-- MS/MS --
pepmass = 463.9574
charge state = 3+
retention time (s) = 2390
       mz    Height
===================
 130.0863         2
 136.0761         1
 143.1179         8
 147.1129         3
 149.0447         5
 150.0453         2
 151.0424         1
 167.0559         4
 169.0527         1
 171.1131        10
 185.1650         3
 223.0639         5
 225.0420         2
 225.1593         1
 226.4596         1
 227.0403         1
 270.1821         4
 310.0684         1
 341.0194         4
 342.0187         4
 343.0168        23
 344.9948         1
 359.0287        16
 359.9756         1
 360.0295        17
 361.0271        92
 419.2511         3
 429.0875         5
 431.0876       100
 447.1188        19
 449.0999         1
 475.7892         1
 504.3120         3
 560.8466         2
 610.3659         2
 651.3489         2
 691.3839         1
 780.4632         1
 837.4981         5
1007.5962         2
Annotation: 130.0863 is y1-NH3, 143.1179 is a2, 147.1129 is y1, 171.1131 is b2, 270.1821 is b3, 419.2511 is y9 2+, 475.7892 is y10 2+, 504.3120 is y11 2+, 560.8466 is y12 2+, 610.3659 is y6, 780.4632 is y8, 837.4981 is y9, 1007.5962 is y11
Rank 1: VAVIGLGGLGHVAVK
Confidence: 90%
Modified residues: none; Elemental formula: C64H112N18O16; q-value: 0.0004; Neutral mass: 1388.850 Da

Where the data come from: The digestion used trypsin. The spectra come from orbitrap, and fragmentation was by HCD.